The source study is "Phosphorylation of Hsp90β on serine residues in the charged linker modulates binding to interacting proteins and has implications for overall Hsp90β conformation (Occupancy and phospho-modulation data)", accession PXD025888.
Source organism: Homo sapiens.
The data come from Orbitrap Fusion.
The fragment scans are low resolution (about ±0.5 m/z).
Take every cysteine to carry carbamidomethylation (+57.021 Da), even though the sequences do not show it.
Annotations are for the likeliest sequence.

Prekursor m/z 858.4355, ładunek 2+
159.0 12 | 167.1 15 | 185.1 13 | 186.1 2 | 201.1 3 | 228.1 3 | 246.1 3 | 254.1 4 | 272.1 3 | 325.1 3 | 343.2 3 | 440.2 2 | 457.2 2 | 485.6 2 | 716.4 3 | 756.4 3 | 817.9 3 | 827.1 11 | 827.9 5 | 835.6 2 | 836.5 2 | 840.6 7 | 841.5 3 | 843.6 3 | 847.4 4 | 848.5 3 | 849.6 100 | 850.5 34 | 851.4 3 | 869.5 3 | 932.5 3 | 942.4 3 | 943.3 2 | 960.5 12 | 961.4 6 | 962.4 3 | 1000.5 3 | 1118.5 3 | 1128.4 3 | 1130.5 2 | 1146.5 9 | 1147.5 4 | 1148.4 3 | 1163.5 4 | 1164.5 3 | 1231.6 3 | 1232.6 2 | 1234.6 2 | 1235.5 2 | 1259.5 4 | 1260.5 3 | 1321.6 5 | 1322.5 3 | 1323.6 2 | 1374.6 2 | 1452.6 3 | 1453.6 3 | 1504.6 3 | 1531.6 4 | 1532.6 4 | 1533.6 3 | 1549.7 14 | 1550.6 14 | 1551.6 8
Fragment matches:
- 159.0: imm W
- 167.1: y1-18
- 185.1: y1
- 246.1: b2-18
- 254.1: y2-18
- 272.1: y2
- 325.1: y3-18
- 343.2: y3
- 440.2: y4-17
- 457.2: y4
- 716.4: b6
- 756.4: y6
- 847.4: b7
- 849.6: precursor-18^2
- 869.5: y7
- 932.5: a8
- 942.4: b8-18
- 960.5: b8
- 961.4: b8 isotope
- 1000.5: y8
- 1118.5: a9
- 1128.4: b9-18
- 1146.5: b9
- 1147.5: b9 isotope
- 1163.5: y9
- 1164.5: y9 isotope
- 1231.6: a10
- 1234.6: y10
- 1235.5: y10 isotope
- 1259.5: b10
- 1260.5: b10 isotope
- 1321.6: y11
- 1322.5: y11 isotope
- 1452.6: y12
- 1453.6: y12 isotope
- 1549.7: y13
- 1550.6: y13 isotope
Assignment: R[Label:13C(6)15N(4)]PMSAYMLWLNASR[Label:13C(6)15N(4)] [99%]
Modified residues: a heavy SILAC label on R1 and a heavy SILAC label on R14
Chemical formula: C63[13C]12H118N14[15N]8O19S2
Calculated mass: 1714.8550 Da
Precursor error: +0.8 ppm
Cleavages seen: 13 of 13
Protein match: FACT complex subunit SSRP1 (SSRP1, Q08945)
Residues: 549-562
Precursor neutral mass: 1714.856 Da
Order not shown by the fragments: none